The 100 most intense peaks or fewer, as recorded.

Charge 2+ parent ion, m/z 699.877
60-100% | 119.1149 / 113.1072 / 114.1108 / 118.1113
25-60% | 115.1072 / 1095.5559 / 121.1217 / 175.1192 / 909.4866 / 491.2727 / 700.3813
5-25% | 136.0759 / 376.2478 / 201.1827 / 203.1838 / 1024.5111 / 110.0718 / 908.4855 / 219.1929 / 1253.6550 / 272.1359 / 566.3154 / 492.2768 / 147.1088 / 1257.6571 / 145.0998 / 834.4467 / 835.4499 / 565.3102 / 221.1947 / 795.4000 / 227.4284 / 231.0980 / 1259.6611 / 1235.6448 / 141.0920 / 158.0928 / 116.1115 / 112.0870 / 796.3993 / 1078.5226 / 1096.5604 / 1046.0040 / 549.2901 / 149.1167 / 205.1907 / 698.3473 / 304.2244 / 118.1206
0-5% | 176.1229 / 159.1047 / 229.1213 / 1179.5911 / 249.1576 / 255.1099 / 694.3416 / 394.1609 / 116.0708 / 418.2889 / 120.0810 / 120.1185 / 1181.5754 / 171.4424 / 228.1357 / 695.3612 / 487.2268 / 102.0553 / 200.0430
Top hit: [iTRAQ8plex]-ADLTEYLNR
Probability: 99%
Close rivals: -
Mods: an iTRAQ 8-plex tag on the N-terminus; Formula: C54[13C]7H99N16[15N]O20; Calculated monoisotopic mass: 1397.7457 Da; Share of listed intensity explained: 63%; Cleavages seen: 6 of 8; Protein match: Cytochrome b-c1 complex subunit 1, mitochondrial (UQCRC1, A0A452EQ11); Residues the ladder does not order: Y6-N8
Peaks accounted for: imm. E (102.0553); imm. R-NH3 (112.0870); reporter (113.1072); reporter (114.1108); reporter (115.1072); reporter (116.1115); reporter (118.1113); reporter (118.1206); reporter (119.1149); reporter (120.1185); reporter (121.1217); imm. Y (136.0759); y1-NH3 (158.0928); y1 (175.1192); y1 13C (176.1229); y2-NH3 (272.1359); b1 (376.2478); int TEY (394.1609); b2 (491.2727); b2 13C (492.2768); y4 (565.3102); y5 (694.3416); y6 (795.4000); y6 13C (796.3993); b5 (834.4467); b5 13C (835.4499); y7 (908.4855)

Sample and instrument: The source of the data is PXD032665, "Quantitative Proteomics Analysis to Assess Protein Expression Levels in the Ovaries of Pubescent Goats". The sample comes from Capra hircus. Conditions of this sample: strain: Anhui white goat; material: ovary; itraq mix: prepubertal and pubertal ovaries. Proteins were digested with trypsin. Measured on Q Exactive HF.